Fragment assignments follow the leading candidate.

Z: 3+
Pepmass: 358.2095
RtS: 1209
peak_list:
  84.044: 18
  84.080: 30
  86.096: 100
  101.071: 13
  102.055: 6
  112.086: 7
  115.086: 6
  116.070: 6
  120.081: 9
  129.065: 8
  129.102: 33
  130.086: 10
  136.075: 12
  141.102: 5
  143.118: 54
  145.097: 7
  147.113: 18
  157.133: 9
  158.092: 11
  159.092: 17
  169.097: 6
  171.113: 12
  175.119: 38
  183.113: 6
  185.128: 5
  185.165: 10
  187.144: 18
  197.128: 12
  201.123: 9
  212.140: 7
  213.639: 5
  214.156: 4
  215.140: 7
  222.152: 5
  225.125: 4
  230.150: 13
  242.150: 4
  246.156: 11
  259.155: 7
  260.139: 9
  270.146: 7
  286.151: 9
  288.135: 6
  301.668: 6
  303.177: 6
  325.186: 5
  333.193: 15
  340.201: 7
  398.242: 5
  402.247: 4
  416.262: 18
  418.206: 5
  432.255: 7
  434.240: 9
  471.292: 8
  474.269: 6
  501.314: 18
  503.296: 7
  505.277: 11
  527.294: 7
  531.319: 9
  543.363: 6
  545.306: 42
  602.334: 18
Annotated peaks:
m/z 84.044: Imm-Q-17
m/z 84.080: Imm-K-17
m/z 86.096: Imm-L/I
m/z 101.071: Imm-Q
m/z 129.102: y1-18
m/z 130.086: y1-17
m/z 147.113: y1
m/z 159.092: Imm-W
m/z 212.140: b2-18
m/z 230.150: b2
m/z 270.146: int PAT
m/z 301.668: y5^2
m/z 333.193: y2
m/z 340.201: b3-18
m/z 434.240: y3
m/z 471.292: b4
m/z 505.277: y4
m/z 602.334: y5
Leading candidate: TKQLPATWK (0.99)
Modified residues: none
Molecular formula: C50H81N13O13
Precursor error: -0.9 ppm
Protein's organism: Toxoplasma gondii

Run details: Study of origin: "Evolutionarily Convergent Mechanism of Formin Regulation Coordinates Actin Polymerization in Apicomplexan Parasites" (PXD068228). Organism: Toxoplasma gondii ME49. Recorded for this sample: strain: ME49; extract: in-gel tryptic digest. Proteolytic enzyme: trypsin. The peptides were measured on Orbitrap Eclipse.